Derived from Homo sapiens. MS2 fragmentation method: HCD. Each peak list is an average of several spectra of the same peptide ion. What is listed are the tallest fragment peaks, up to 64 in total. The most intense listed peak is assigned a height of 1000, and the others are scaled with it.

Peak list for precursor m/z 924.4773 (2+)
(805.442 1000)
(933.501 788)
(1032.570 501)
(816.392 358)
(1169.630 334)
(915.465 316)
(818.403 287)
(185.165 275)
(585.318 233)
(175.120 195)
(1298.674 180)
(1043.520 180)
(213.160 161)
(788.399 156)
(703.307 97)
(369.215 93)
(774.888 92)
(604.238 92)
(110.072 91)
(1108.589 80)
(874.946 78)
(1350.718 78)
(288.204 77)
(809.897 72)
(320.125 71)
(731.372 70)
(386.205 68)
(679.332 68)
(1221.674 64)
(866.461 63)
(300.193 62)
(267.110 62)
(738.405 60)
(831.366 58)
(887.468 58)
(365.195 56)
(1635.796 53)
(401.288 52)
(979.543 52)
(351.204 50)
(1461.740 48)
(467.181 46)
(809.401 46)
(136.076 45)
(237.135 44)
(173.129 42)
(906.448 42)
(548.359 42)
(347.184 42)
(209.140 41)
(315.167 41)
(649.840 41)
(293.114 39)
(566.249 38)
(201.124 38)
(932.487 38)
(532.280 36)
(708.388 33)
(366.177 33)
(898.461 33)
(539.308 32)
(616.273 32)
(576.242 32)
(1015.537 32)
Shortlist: {"VISSYEHVQPC[+57.0215]FIIR": "confident, 99%"}
Modifications: carbamidomethylation on C11
Molecular formula: C84H130N22O23S
Monoisotopic mass: 1846.9400 Da
Residues whose order the peaks leave open: none
What each peak is:
- 805.442: y6
- 933.501: y7
- 1032.570: y8
- 816.392: b7
- 1169.630: y9
- 915.465: b8
- 818.403: y13^2
- 185.165: a2
- 585.318: y9^2
- 175.120: y1
- 1298.674: y10
- 1043.520: b9
- 213.160: b2
- 788.399: a7
- 369.215: b4-18
- 774.888: y12^2
- 110.072: imm(H)
- 874.946: y14^2
- 288.204: y2
- 809.897: y13-17^2
- 731.372: y11^2
- 679.332: b6
- 300.193: b3
- 267.110: int(EH)
- 887.468: a8
- 365.195: int(HVQ)
- 1635.796: y13
- 401.288: y3
- 1461.740: y11
- 467.181: int(SSYE)
- 809.401: y13-18^2
- 136.076: imm(Y)
- 237.135: int(HV)
- 173.129: int(IS-28)
- 548.359: y4
- 209.140: int(HV-28)
- 649.840: y10^2
- 293.114: int(YE)
- 201.124: int(IS)
- 532.280: b5-18
- 708.388: y5
- 366.177: int(EHV)
- 1015.537: y8-17